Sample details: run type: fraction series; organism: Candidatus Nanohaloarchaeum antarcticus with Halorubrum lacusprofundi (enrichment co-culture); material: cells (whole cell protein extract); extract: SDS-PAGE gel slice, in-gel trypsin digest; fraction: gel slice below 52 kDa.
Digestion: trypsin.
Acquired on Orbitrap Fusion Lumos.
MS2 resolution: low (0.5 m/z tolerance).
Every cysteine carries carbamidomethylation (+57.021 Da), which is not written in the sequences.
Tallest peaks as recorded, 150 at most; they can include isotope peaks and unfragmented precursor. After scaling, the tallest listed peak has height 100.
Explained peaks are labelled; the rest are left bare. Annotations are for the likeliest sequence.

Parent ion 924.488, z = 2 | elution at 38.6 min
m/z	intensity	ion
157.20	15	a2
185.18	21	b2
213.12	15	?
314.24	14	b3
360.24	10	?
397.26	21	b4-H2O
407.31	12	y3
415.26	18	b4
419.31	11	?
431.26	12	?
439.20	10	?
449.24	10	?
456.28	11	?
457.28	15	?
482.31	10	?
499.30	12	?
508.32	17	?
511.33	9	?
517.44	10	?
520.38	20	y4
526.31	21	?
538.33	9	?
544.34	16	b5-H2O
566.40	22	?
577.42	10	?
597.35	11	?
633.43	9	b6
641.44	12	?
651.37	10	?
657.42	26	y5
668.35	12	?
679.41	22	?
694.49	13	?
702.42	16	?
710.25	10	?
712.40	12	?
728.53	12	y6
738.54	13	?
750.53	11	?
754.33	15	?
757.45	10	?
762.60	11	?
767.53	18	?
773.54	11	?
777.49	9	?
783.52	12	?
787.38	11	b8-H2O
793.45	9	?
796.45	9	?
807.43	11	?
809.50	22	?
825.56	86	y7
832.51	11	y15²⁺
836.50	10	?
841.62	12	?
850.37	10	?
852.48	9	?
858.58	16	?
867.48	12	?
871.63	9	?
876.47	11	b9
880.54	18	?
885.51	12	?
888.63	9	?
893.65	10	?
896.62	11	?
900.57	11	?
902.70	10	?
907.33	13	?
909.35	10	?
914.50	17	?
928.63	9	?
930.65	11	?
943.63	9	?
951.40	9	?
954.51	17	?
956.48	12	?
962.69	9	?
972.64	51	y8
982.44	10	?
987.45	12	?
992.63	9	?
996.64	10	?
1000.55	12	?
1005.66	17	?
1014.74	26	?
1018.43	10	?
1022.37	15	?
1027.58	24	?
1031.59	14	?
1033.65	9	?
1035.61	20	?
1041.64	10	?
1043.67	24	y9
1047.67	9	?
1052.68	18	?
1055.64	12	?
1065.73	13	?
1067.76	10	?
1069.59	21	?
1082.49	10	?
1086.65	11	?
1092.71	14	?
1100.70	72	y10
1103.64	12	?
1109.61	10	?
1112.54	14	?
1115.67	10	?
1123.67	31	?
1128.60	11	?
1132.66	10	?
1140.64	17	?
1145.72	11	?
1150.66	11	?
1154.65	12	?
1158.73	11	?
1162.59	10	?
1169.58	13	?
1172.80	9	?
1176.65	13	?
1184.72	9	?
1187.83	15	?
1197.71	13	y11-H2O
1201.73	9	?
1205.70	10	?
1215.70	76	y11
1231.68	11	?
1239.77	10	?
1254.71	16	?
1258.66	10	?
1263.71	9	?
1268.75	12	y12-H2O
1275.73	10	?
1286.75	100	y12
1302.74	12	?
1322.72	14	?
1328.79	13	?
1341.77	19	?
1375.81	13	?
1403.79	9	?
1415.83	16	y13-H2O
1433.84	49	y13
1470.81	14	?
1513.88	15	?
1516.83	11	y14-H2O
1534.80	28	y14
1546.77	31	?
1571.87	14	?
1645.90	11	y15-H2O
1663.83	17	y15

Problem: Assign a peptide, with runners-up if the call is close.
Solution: AIETFADGAFPAHLFLK (confidence 0.99)

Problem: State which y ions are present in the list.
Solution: y3, y4, y5, y6, y7, y8, y9, y10, y11, y12, y13, y14 and y15.

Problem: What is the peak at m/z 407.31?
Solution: m/z 407.31 is y3: the last 3 residues (FLK), charge 1+.

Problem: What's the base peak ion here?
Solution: Ion: y12. m/z: 1286.75. Corresponds to the last 12 residues (ADGAFPAHLFLK), charge 1+.